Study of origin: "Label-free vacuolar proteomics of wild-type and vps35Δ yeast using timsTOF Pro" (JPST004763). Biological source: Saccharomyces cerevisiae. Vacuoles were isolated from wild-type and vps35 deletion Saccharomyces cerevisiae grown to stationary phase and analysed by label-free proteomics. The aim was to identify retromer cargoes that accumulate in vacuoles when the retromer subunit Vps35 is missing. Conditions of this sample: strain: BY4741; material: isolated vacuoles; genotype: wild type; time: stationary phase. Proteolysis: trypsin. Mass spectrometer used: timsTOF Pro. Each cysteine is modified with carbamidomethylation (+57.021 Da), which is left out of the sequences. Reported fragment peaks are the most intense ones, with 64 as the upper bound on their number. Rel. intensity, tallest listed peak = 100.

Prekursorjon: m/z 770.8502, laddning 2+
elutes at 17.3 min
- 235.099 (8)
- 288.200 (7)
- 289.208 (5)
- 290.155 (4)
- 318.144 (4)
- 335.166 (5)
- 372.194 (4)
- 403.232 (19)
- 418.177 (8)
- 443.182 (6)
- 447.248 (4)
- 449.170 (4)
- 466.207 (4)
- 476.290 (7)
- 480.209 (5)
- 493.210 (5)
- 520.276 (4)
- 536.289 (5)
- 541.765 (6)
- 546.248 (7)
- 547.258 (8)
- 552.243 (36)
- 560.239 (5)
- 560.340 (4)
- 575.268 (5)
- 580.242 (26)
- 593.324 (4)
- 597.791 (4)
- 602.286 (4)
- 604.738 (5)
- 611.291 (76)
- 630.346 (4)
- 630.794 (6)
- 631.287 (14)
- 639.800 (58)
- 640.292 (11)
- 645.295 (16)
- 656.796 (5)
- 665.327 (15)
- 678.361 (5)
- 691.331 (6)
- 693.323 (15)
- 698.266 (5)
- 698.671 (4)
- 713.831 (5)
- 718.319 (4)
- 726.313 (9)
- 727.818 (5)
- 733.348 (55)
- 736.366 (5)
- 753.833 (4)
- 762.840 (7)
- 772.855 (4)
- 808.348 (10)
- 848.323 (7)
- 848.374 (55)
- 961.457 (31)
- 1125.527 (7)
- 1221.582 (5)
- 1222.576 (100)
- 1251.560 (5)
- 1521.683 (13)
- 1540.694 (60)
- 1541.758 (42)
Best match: DFGPYLDSENDIR (prob. 0.99)
Calculated mass: 1539.6842 Da
Precursor error: +1.1 ppm
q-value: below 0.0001
Protein: Vacuolar fusion protein MON1 (MON1, P53129)
Protein's organism: Saccharomyces cerevisiae
Explained peaks: {"288.20": "y2", "318.14": "int. GPY", "403.23": "y3", "552.24": "a5", "580.24": "b5", "602.29": "y10-H2O++", "611.29": "y10++", "630.79": "y11-H2O++", "631.29": "y11-NH3++", "639.80": "y11++", "665.33": "a6", "693.32": "b6", "733.35": "y6", "808.35": "b7", "848.37": "y7", "961.46": "y8", "1221.58": "y10", "1540.69": "precursor"}